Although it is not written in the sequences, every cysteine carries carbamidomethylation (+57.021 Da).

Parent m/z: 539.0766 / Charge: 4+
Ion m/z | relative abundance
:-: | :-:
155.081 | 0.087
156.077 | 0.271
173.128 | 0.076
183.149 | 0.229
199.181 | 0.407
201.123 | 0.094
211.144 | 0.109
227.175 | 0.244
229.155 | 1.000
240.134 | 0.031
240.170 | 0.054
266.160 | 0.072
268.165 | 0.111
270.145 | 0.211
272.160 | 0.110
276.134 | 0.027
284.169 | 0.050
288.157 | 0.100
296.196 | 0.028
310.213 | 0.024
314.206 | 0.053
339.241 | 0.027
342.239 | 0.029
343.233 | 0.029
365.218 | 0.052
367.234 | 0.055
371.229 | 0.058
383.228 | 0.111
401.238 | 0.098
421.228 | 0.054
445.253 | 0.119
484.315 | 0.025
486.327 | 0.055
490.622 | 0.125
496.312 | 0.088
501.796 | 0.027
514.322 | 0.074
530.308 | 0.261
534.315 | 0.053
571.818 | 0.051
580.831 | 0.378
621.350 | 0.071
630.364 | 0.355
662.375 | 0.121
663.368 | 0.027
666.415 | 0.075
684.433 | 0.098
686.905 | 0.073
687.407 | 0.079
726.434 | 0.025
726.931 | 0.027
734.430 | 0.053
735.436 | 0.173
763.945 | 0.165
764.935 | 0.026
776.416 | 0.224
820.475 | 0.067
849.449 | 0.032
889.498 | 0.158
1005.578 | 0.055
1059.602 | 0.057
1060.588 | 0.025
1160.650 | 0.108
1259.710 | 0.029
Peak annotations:
156.077	y1
284.169	y2
421.228	y3
534.315	y4
662.375	y6
776.416	y7
889.498	y8
445.253	y8^2
501.796	y9^2
1059.602	y10
530.308	y10^2
1160.650	y11
580.831	y11^2
1259.710	y12
630.364	y12^2
686.905	y13^2
735.436	y14^2
490.622	y14^3
763.945	y15^2
820.475	y16^2
227.175	b2
314.206	b3
401.238	b4
514.322	b5
684.433	b7
266.160	y2-18
571.818	y11-18^2
621.350	y12-18^2
726.434	y14-18^2
296.196	b3-18
383.228	b4-18
496.312	b5-18
666.415	b7-18
199.181	a2
486.327	a5
155.081	int. GP
173.128	int. LS-28
183.149	int. PI-28
201.123	int. LS
211.144	int. PI
268.165	int. LGP
270.145	int. LSS-18
272.160	int. TGI
288.157	int. LSS
310.213	int. PIV
367.234	int. GPIV
371.229	int. SILG
687.407	y13^2+i
726.931	y14-18^2+i
Likeliest peptide: LLSSILGPIVTGIINGALHKH (prob. 99%)
Molecular formula: C99H169N27O26
Calculated monoisotopic mass: 2152.2732 Da
Share of listed intensity explained: 80%
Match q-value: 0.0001
Protein: Uncharacterized protein (PSYICH_LOCUS5586, A0A9P0CR38)
Position in protein: 205-225
Order not fixed by the main ion series: G16-A17

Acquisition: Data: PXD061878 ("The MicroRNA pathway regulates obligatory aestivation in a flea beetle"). The sample under study is from Psylliodes chrysocephalus. The sample: material: whole body, adult females (pool of 4). The digest was prepared with trypsin. MS instrument: Q Exactive | fragmentation: HCD.